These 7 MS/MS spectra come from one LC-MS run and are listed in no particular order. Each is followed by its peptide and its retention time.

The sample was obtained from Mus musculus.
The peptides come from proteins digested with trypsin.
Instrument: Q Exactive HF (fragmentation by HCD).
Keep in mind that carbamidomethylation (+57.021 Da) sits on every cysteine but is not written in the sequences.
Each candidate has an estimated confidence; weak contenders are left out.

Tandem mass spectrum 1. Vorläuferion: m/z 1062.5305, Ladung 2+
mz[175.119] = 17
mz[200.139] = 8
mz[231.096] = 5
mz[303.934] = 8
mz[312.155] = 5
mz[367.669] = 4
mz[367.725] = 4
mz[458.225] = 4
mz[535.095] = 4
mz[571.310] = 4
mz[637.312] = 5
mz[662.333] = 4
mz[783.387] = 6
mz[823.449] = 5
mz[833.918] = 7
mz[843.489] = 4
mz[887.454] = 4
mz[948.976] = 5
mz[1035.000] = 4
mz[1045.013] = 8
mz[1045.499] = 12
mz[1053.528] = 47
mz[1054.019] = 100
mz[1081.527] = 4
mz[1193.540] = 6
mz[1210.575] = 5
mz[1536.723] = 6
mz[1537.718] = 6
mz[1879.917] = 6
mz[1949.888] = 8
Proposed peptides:
#1 QVTEITEIEEEYEISRR (confidence 0.99)
Annotation: 1054.02 precursor-NH3^2; 1053.53 precursor-H2O^2; 175.12 y1; 200.14 a2; 833.92 y13^2; 1537.72 y12-NH3 iso1; 1193.54 y9-NH3; 1879.92 y15-NH3; 783.39 b7-H2O; 1536.72 y12-NH3; 231.10 internal TE; 948.98 y15^2; 823.45 y6; 1210.58 y9; 312.16 b3-NH3; 1081.53 y8; 571.31 b5; 458.23 b4; 662.33 y10^2
RT (min): 61.7

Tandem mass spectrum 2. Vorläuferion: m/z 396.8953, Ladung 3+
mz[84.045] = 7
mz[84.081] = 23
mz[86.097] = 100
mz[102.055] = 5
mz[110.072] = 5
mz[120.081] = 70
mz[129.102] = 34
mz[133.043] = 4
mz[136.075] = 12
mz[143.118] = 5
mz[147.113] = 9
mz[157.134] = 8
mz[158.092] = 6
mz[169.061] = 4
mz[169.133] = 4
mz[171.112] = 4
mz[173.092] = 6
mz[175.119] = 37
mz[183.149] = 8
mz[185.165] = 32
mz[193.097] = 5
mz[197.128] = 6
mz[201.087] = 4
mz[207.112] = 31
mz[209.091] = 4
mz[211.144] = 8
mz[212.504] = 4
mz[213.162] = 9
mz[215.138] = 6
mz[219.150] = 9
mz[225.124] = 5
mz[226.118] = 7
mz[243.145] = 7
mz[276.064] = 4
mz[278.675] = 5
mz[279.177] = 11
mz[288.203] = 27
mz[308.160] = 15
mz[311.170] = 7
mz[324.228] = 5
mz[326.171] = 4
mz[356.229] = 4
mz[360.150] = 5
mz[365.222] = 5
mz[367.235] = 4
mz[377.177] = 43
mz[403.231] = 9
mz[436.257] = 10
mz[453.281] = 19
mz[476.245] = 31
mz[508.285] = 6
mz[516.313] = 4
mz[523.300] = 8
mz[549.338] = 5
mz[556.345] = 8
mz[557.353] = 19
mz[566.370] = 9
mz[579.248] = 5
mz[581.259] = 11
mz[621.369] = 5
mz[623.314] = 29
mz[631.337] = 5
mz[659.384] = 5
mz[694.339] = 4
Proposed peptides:
#1 NKPIIFVSDR (confidence 0.99)
Annotation: 86.10 imm(L/I); 120.08 imm(F); 377.18 y3; 175.12 y1; 476.25 y4; 623.31 y5; 84.08 imm(K-NH3); 453.28 b4; 436.26 b4-NH3; 566.37 b5; 211.14 internal PI; 183.15 internal PI-CO; 226.12 b2-NH3; 243.15 b2; 158.09 y1-NH3; 549.34 b5-NH3; 360.15 y3-NH3; 324.23 internal PII
RT (min): 34.3

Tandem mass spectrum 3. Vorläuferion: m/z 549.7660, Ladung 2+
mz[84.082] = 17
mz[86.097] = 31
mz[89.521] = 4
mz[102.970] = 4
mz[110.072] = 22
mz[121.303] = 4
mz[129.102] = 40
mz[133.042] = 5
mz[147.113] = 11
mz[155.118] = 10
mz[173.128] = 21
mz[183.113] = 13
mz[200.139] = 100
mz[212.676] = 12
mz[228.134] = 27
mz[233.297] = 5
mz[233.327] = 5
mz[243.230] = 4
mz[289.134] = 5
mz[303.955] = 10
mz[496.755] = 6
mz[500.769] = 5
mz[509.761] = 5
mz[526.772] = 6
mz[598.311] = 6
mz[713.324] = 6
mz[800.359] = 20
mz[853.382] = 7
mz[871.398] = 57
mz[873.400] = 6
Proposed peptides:
#1 NIASDCKYK (confidence 0.99)
Annotation: 200.14 a2; 871.40 y7; 129.10 y1-H2O; 86.10 imm(L/I); 228.13 b2; 800.36 y6; 84.08 imm(K-NH3); 147.11 y1; 853.38 y7-H2O; 713.32 y5; 289.13 internal CK; 133.04 imm(C(cam))
RT (min): 13.2

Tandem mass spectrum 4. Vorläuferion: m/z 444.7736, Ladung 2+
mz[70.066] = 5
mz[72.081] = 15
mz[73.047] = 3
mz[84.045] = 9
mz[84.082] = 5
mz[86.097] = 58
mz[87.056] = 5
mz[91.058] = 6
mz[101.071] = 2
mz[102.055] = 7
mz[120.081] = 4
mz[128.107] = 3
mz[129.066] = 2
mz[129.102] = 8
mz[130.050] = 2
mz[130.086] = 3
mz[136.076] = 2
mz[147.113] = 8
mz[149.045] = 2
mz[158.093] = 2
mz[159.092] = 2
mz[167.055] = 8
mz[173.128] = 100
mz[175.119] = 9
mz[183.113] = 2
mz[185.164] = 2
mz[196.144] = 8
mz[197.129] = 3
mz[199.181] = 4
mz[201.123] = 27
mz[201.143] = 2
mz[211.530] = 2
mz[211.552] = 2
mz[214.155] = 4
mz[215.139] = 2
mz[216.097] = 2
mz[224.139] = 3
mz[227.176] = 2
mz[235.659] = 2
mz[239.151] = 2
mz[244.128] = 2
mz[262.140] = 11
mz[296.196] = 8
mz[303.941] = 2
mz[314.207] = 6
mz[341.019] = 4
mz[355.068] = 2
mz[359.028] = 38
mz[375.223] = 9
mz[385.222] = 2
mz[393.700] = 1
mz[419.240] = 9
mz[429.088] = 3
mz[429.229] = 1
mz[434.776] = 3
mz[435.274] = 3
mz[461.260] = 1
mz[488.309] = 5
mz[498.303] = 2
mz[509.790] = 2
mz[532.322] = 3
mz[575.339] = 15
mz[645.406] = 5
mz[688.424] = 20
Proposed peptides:
#1 SIISLLDK (confidence 0.99)
Annotation: 173.13 a2; 86.10 imm(L/I); 201.12 b2; 688.42 y6; 575.34 y5; 262.14 y2; 375.22 y3; 129.10 y1-H2O; 296.20 b3-H2O; 147.11 y1; 314.21 b3; 488.31 y4; 84.08 imm(K-NH3); 199.18 internal II-CO; 130.09 y1-NH3; 244.13 y2-H2O; 227.18 internal II; 183.11 b2-H2O
RT (min): 63.6

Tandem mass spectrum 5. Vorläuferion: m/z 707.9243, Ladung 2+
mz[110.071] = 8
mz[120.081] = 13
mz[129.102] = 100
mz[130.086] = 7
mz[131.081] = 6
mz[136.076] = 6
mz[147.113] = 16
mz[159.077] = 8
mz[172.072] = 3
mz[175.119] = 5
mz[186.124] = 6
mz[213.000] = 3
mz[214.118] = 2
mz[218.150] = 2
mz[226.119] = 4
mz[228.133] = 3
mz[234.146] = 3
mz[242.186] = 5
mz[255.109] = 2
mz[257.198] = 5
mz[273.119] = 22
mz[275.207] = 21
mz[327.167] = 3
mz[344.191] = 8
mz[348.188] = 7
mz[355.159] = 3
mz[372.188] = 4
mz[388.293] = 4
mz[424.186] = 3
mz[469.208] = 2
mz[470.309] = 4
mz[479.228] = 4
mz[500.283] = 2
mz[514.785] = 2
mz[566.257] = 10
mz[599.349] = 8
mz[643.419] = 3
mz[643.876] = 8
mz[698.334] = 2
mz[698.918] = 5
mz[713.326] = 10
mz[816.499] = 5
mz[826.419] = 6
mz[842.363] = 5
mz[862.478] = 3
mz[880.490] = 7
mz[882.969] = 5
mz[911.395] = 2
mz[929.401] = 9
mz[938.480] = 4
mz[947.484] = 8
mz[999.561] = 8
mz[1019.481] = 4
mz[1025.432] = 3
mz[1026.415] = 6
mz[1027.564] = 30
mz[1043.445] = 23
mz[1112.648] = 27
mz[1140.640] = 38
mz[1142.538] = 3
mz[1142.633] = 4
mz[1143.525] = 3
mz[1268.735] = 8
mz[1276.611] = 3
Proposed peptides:
#1 VTLREPPSFIKK (confidence 0.99)
Annotation: 129.10 y1-H2O; 1140.64 b10; 1027.56 b9; 1112.65 a10; 275.21 y2; 147.11 y1; 120.08 imm(F); 1268.74 b11; 999.56 a9; 599.35 b5; 880.49 b8; 130.09 y1-NH3; 816.50 y7; 257.20 y2-H2O; 698.92 precursor-H2O^2; 470.31 b4; 388.29 y3; 862.48 b8-H2O; 500.28 internal TLRE
RT (min): 32.4

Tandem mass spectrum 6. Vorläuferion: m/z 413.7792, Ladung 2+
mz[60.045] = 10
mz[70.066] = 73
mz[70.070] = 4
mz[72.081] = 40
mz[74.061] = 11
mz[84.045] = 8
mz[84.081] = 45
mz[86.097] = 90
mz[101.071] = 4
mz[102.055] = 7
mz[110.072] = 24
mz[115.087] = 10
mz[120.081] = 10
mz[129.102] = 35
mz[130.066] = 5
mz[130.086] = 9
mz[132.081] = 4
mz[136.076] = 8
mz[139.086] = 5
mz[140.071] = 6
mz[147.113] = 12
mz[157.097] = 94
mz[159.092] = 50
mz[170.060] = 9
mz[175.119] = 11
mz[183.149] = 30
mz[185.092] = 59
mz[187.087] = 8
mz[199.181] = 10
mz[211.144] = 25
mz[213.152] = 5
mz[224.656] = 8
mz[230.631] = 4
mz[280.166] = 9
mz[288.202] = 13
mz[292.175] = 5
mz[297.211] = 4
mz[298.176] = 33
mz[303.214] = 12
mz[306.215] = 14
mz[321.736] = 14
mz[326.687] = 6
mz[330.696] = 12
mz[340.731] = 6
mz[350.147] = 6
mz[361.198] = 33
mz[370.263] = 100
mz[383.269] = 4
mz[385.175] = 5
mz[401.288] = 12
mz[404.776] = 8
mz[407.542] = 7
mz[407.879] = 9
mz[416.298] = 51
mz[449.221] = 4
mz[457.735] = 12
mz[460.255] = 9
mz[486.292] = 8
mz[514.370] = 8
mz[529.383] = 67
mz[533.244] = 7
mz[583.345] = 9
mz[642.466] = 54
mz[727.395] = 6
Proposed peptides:
#1 SPLLIRK (confidence 0.99)
Annotation: 370.26 y6^2; 157.10 a2; 86.10 imm(L/I); 70.07 imm(P); 529.38 y4; 185.09 b2; 642.47 y5; 416.30 y3; 84.08 imm(K-NH3); 129.10 y1-H2O; 298.18 b3; 183.15 internal PL-CO; 211.14 internal PL; 321.74 y5^2; 303.21 y2; 147.11 y1; 60.05 a1; 130.09 y1-NH3; 280.17 b3-H2O; 404.78 precursor-H2O^2
RT (min): 20.7

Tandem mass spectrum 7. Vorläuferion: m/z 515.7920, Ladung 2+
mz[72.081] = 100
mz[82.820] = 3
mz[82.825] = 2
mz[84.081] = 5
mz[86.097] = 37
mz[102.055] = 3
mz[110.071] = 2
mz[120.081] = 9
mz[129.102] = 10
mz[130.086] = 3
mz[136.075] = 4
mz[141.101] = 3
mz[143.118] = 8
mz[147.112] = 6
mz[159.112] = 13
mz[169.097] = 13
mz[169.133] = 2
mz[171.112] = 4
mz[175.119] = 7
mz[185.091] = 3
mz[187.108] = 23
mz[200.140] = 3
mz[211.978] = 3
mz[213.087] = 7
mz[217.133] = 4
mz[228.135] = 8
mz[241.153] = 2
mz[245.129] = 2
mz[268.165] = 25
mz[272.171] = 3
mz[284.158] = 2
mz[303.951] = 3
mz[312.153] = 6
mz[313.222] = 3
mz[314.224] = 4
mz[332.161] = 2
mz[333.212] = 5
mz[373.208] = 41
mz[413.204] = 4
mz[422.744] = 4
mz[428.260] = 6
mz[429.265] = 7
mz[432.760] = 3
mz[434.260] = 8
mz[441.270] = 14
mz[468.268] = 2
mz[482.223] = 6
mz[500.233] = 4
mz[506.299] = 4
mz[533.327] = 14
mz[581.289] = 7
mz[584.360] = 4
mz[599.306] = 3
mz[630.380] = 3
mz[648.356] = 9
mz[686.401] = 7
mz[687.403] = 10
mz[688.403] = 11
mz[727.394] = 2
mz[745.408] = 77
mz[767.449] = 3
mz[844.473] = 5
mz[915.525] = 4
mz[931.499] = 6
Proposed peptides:
#1 VSVPDVTSVK (confidence 0.99)
Annotation: 72.08 imm(V); 745.41 y7; 373.21 y7^2; 268.17 b3-H2O; 187.11 b2; 533.33 y5; 159.11 a2; 169.10 b2-H2O; 129.10 y1-H2O; 648.36 y6; 434.26 y4; 213.09 internal PD; 312.15 internal VPD; 147.11 y1; 931.50 y9; 84.08 imm(K-NH3); 333.21 y3; 844.47 y8; 500.23 internal PDVTS; 413.20 internal PDVT; 422.74 y8^2; 599.31 internal PDVTSV; 130.09 y1-NH3; 185.09 internal PD-CO; 727.39 y7-H2O; 284.16 internal SVP
RT (min): 42.5